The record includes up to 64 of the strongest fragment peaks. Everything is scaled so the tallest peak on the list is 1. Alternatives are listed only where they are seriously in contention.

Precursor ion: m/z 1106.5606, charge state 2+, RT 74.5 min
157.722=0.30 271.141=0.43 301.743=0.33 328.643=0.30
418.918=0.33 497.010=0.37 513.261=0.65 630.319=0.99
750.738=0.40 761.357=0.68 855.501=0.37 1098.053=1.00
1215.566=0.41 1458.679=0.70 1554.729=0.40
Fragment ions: 271.141 (b3), 513.261 (b5), 630.319 (y7), 761.357 (y8), 1098.053 (parent-NH3^2+), 1458.679 (y15)
Proposed peptides:
1) GVNLEIKGGEFHAVMGPNGTGK | weak, 60%
Neutral mass: 2211.107 Da

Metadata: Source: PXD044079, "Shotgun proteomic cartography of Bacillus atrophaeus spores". The biological material was derived from Bacillus atrophaeus ATCC 9372. Experimental condition: strain: ATCC 9372; material: spores; extract: SDS-PAGE single band, trypsin digest. Digestion enzyme: trypsin. The spectra were recorded on Q Exactive HF.